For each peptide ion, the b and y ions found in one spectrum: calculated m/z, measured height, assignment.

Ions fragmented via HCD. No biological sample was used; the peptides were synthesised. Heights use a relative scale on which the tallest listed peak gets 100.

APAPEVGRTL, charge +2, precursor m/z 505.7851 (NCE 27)
132.102	4	y1
169.097	37	b2
233.150	1	y2
240.134	38	b3
337.187	1	b4
386.222	98	y7++
389.251	1	y3
389.714	1	b8++
421.740	22	y8++
440.238	1	b9++
446.272	9	y4
466.230	2	b5
470.267	39	y9++
545.341	10	y5
565.298	3	b6
674.383	9	y6
771.436	100	y7
778.421	1	b8
842.473	39	y8
939.526	2	y9

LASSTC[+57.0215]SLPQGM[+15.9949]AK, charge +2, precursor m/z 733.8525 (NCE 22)
147.113	3	y1
185.128	11	b2
218.150	6	y2
272.160	7	b3
359.193	4	b4
365.185	2	y3
422.207	9	y4
424.221	4	y8++
460.240	6	b5
504.236	3	y9++
550.265	2	y5
554.760	6	y10++
598.276	7	y11++
620.271	4	b6
641.792	66	y12++
647.318	100	y6
677.310	12	y13++
707.303	5	b7
760.402	12	y7
820.387	20	b8
847.434	21	y8
917.440	1	b9
1007.465	31	y9
1045.498	3	b10
1108.513	20	y10
1195.545	8	y11
1249.555	4	b12
1282.577	10	y12
1320.592	3	b13

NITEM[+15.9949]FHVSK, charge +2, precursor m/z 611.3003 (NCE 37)
147.113	42	y1
228.134	84	b2
234.145	100	y2
329.182	20	b3
333.213	49	y3
470.272	79	y4
497.737	10	y8++
617.341	40	y5
764.376	42	y6
893.419	34	y7
994.466	99	y8

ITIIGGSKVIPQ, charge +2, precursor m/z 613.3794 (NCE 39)
147.076	26	y1
215.139	30	b2
244.129	100	y2
328.223	7	b3
336.208	1	y6++
357.213	5	y3
393.229	1	y8++
441.307	2	b4
456.282	1	y4
506.314	1	y10++
555.350	1	b6
584.377	1	y5
642.382	1	b7
671.409	1	y6
728.430	1	y7
770.477	2	b8
785.452	4	y8
869.545	7	b9
898.536	2	y9
982.630	2	b10
1011.620	1	y10

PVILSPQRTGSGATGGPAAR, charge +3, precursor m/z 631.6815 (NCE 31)
175.119	3	y1
197.128	51	b2
310.213	26	b3
315.172	1	y7++
423.297	7	b4
471.267	1	y5
510.329	4	b5
528.289	4	y6
579.802	1	y13++
629.337	4	y7
643.832	1	y14++
692.358	49	y15++
735.874	70	y16++
740.399	1	b16++
757.395	1	y9
792.416	72	y17++
848.958	100	y18++
898.492	18	y19++
901.449	1	y11
1002.496	1	y12

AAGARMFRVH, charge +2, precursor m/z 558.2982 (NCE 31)
143.081	21	b2
156.077	100	y1
200.103	10	b3
255.145	12	y2
411.246	7	y3
427.241	9	b5
431.229	60	b8++
480.763	19	b9++
487.261	7	y8++
689.355	16	y5

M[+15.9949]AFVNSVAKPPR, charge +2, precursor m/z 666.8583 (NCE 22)
175.119	6	y1
219.080	12	b2
272.172	4	y2
366.148	24	b3
369.224	100	y3
465.217	17	b4
484.288	4	y9++
497.319	11	y4
557.822	24	y10++
568.357	14	y5
579.260	6	b5
754.457	12	y7
765.360	10	b7
836.397	16	b8
868.500	31	y8
964.492	19	b9
967.568	20	y9
1114.637	10	y10

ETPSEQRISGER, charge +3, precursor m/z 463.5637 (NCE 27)
175.119	3	y1
231.098	6	b2
359.204	3	y6++
423.233	11	y7++
448.215	4	y4
487.754	12	y8++
531.270	31	y9++
579.797	100	y10++

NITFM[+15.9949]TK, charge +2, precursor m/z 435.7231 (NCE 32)
147.113	8	y1
228.134	16	b2
248.160	22	y2
322.160	1	y5++
329.182	3	b3
395.196	35	y3
542.264	31	y4
643.312	100	y5
756.396	3	y6